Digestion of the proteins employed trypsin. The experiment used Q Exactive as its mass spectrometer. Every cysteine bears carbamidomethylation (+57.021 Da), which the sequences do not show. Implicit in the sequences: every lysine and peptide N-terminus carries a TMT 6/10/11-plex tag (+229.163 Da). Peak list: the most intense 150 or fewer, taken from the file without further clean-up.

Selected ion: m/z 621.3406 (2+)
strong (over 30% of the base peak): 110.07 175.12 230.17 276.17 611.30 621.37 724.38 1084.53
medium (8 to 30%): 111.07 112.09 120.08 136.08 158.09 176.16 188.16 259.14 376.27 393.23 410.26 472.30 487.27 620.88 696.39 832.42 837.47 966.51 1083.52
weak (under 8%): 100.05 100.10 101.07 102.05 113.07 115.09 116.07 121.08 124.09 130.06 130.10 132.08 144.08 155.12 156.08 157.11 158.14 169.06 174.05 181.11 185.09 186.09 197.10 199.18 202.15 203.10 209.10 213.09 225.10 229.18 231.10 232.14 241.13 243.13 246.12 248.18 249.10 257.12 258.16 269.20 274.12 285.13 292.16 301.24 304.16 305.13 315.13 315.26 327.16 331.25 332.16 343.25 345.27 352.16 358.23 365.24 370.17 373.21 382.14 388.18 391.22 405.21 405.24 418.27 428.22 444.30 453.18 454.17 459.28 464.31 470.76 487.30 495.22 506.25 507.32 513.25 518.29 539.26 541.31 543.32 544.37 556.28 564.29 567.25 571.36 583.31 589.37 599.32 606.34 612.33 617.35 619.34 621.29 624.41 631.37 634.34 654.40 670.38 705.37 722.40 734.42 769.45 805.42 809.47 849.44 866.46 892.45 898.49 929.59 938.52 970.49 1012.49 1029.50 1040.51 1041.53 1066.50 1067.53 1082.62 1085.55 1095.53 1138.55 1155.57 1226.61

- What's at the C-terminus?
  Arginine (R)

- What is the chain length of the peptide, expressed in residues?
  7 residues long.

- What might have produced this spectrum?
  YW[Dioxidation]LIETR
Confidence in the match: good, 90%

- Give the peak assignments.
  y1	175.12
y2	276.17
y3	405.21
y4	518.29
y5	631.37
y6	849.44
b1	393.23
b2	611.30
b3	724.38
b4	837.47
b5	966.51
y1-H2O	157.11
y1-NH3	158.09
y2-H2O	258.16
y2-NH3	259.14
y3-NH3	388.18
y6-NH3	832.42
a1	365.24
a2	583.31
a3	696.39
a4	809.47
a5	938.52
parent-H2O²⁺	612.33
imm E	102.05
imm R-NH3	112.09
imm Y	136.08
whole tag	230.17